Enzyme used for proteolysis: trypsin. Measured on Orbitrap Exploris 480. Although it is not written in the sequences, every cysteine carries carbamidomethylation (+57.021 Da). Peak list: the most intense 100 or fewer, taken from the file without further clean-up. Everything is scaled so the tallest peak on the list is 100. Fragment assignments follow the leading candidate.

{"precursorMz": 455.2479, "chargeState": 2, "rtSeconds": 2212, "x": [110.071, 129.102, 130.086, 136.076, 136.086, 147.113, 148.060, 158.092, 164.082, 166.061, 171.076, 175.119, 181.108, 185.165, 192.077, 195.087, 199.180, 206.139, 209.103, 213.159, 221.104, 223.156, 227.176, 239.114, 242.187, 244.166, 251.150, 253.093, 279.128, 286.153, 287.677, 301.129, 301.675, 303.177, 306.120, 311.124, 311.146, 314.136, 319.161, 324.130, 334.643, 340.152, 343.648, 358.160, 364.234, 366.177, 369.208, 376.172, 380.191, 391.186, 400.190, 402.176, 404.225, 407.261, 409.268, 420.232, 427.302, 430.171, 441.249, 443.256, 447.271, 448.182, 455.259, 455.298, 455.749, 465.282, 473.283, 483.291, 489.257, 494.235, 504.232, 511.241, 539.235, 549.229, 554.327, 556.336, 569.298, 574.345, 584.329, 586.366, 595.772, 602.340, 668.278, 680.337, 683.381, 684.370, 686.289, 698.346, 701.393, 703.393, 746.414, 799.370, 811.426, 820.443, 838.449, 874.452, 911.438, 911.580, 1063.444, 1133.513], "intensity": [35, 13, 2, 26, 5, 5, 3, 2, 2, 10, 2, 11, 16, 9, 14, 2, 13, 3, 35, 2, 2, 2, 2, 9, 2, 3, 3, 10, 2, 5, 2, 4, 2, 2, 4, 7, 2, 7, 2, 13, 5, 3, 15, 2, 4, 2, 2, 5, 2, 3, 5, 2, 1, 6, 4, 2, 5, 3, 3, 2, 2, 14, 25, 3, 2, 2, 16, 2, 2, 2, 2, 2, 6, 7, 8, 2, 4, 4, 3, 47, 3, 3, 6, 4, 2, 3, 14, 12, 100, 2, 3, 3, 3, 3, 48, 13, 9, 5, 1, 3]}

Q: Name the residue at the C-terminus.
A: R = arginine.

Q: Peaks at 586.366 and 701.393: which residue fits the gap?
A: Difference 115.027, in line with aspartate (D) (residue mass 115.027).

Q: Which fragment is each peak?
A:
110.071  imm. H
158.092  y1-NH3
175.119  y1
181.108  a2
209.103  b2
253.093  internal HD
286.153  y2-NH3
303.177  y2
306.120  b3-H2O
324.130  b3
366.177  internal HDL
473.283  y4
494.235  b5
586.366  y5
683.381  y6-H2O
684.370  y6-NH3
701.393  y6
820.443  y7-H2O
838.449  y7

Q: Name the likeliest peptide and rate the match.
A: AHDLGIQR [99%]

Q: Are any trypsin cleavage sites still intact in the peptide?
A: No, none.